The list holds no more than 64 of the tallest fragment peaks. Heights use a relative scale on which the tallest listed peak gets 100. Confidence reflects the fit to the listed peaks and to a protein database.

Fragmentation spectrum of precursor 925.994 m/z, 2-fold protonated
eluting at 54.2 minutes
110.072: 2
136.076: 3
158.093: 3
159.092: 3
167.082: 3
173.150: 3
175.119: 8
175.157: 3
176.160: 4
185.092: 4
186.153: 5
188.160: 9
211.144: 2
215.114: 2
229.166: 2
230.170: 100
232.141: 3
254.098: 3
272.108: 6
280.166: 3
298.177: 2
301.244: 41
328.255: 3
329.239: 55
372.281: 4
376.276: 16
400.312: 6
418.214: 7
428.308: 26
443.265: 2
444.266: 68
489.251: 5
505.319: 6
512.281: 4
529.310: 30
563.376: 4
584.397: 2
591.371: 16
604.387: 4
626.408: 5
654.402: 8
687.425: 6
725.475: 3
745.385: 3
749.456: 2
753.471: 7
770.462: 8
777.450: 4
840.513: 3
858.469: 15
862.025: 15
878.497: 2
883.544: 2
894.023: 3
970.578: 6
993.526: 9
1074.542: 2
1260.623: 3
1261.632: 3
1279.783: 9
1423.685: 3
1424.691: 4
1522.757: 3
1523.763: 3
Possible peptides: {"(tmt)-VVYWTDISEPSIGR": 0.99}
Modified residues: a TMT 6/10/11-plex tag on the N-terminus; Calculated monoisotopic mass: 1849.9777 Da; Intensity explained: 62%; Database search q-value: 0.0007; Protein match: Nidogen-1 (Nid1, P10493); Protein's organism: Mus musculus; Neutral mass: 1849.973 Da
Identified fragments: 136.076: Y immonium; 158.093: y(1)-NH3+; 159.092: W immonium; 167.082: int. PS-H2O; 175.119: y(1)+; 185.092: int. PS; 215.114: y(2)-NH3+; 230.170: intact tag; 232.141: y(2)+; 280.166: int. PSI-H2O; 298.177: int. PSI; 301.244: a(1)+; 329.239: b(1)+; 400.312: a(2)+; 428.308: b(2)+; 512.281: y(5)-NH3+; 529.310: y(5)+; 563.376: a(3)+; 591.371: b(3)+; 745.385: y(7)+; 749.456: a(4)+; 777.450: b(4)+; 858.469: y(8)+; 878.497: b(5)+; 993.526: b(6)+; 1074.542: y(10)+; 1260.623: y(11)+; 1261.632: y(11)+ isotope; 1423.685: y(12)+; 1424.691: y(12)+ isotope; 1522.757: y(13)+; 1523.763: y(13)+ isotope

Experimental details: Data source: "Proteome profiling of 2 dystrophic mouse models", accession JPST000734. Origin (species): Mus musculus. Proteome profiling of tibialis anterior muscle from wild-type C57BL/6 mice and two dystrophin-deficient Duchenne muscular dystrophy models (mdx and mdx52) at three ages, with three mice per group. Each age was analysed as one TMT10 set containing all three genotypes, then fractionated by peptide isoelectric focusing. Recorded for this sample: strain: C57BL/6 background; material: tibialis anterior muscle; health: mixed: healthy and Duchenne muscular dystrophy models; multiplexed genotypes: wild type, mdx, mdx52 (3 mice each); fraction: IEF fraction 39. Proteolytic enzyme: trypsin. Instrument and fragmentation method: Q Exactive, HCD.